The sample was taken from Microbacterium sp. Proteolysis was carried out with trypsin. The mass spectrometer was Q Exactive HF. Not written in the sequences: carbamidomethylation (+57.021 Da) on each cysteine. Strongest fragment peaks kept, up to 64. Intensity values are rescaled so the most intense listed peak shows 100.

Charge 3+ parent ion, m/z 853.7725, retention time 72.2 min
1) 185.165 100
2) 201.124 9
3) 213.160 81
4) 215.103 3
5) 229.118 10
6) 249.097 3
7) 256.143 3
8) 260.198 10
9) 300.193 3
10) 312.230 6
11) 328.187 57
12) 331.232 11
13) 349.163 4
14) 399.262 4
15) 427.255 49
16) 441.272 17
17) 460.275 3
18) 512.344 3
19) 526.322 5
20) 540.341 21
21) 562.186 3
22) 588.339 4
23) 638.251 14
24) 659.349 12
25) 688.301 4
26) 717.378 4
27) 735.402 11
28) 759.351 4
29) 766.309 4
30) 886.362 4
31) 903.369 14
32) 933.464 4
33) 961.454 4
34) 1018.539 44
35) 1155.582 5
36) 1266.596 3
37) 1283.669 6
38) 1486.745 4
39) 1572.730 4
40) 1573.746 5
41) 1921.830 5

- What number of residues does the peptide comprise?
  Length: 22 residues.

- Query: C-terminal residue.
  Residue: lysine (K).

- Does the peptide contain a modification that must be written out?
  No modification to report.

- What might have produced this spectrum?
  VIVDLVPNHSSDQHPWFQEALK (prob. 99%)

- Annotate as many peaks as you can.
  y2	260.198
y3	331.232
y4	460.275
y5	588.339
y6	735.402
y8	1018.539
y9	1155.582
y10	1283.669
y13	1572.730
b2	213.160
b3	312.230
b4	427.255
b5	540.341
a2	185.165
a4	399.262
a5	512.344
internal DL-28	201.124
internal VD	215.103
internal DL	229.118
internal IVD	328.187
internal PNH	349.163
internal IVDL	441.272
internal PNHSSD	638.251
internal PWFQEA	759.351
y13 M+1	1573.746

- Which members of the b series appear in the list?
  b2, b3, b4 and b5.

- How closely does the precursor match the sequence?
  Compared with the calculated m/z (853.7712), the error amounts to +1.5 ppm.

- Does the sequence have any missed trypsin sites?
  Missed cleavages: none.

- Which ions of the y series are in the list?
  y2, y3, y4, y5, y6, y8, y9, y10 and y13.